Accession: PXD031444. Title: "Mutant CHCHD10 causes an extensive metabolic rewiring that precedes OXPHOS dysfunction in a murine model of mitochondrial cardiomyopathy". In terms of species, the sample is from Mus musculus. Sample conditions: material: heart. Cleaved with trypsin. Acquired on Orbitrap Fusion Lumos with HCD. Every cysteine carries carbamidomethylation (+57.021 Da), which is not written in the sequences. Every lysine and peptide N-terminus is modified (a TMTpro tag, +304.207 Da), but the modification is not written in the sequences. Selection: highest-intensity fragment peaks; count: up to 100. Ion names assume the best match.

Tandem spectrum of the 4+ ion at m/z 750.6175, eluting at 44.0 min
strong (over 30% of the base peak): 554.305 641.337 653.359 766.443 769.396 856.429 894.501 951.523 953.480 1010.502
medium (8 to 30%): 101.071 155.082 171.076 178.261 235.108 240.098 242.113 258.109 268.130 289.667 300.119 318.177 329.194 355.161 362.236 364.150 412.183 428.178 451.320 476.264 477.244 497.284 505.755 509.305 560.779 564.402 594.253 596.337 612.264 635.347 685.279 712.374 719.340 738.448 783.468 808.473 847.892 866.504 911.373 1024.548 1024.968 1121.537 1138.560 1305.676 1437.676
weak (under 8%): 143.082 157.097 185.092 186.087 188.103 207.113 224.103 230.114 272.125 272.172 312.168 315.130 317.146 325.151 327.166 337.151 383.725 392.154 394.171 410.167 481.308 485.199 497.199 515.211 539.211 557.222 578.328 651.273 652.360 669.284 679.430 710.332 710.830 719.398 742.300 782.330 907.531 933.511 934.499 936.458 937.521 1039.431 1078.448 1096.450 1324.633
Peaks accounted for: y2 +PR 272.172; y3 +G 329.194; y5 +PA 497.284; y6 +G 554.305; y7 +S 641.337; y8 +A 712.374; y9 +G 769.396; y10 +S 856.429; y11 +P 953.480; y11^2 477.244; y12 +G 1010.502; y12^2 505.755; y13 +Q 1138.560; y15 +GE 1324.633; y16 +P[+15.9949] 1437.676; y16^2 719.340; y19^2 +P[+15.9949]GS 847.892; y23^2 1024.968; b1 +G 362.236; b2 +F 509.305; b3 +S 596.337; b4 +G 653.359; b5 +L 766.443; b6 +Q 894.501; b7 +G 951.523; b11 1305.676; y3-17 312.168; y11-17 936.458; y13-17 1121.537; y13-18^2 560.779; y16-18^2 710.332; y16-17^2 710.830; b3-18 578.328; b4-18 635.347; b7-18 933.511; b7-17 934.499; a2 481.308; a5 738.448; a6 866.504; internal P[+15.9949]G-28 143.082; internal GP 155.082; internal PS-28 157.097; internal P[+15.9949]G 171.076; internal PS 185.092; internal QG 186.087; internal FS-28 207.113; internal GPS-18 224.103; internal EQ-28 230.114; internal FS 235.108; internal EQ-18 240.098; internal GPS 242.113; internal EQ 258.109; internal GPP[+15.9949] 268.130; internal P[+15.9949]GE 300.119; internal GEQ 315.130; internal GPP[+15.9949]G 325.151; internal PP[+15.9949]GS 355.161; internal EQGP 412.183; internal P[+15.9949]GEQ 428.178; internal P[+15.9949]GEQG 485.199; internal P[+15.9949]GSP[+15.9949]GS 515.211; internal P[+15.9949]GSP[+15.9949]GE 557.222; imm. Q 101.071
Potential peptides:
* GFSGLQGPP[+15.9949]GSP[+15.9949]GSP[+15.9949]GEQGPSGASGPAGPR (prob. 0.65)